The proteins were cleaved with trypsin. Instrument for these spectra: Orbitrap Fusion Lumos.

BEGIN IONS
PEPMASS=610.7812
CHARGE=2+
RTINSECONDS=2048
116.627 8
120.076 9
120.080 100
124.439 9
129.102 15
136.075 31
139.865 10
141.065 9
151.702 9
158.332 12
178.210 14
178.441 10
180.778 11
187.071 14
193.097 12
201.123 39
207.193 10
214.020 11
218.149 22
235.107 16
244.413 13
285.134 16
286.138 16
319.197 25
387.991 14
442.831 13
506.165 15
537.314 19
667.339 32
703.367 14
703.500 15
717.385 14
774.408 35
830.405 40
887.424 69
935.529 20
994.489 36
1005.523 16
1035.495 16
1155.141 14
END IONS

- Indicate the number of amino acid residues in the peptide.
  The peptide has 11 residues.

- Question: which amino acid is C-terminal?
  K (lysine).

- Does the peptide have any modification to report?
  Nope.

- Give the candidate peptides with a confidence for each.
  ADFGYNSFTAK (99%)

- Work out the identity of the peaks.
  120.080 F immonium, 887.424 y8, 830.405 y7, 201.123 y2-NH3, 667.339 y6, 136.075 Y immonium, 319.197 y3, 218.149 y2, 235.107 int(SF), 129.102 y1-H2O, 187.071 b2

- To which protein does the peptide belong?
  OmpA/MotB domain protein (Fjoh_0864, A5FLL9), residues 76 to 86.

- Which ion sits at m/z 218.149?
  m/z 218.149 represents y2, namely the last 2 residues (AK), charge 1+.

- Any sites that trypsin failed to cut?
  Zero missed sites.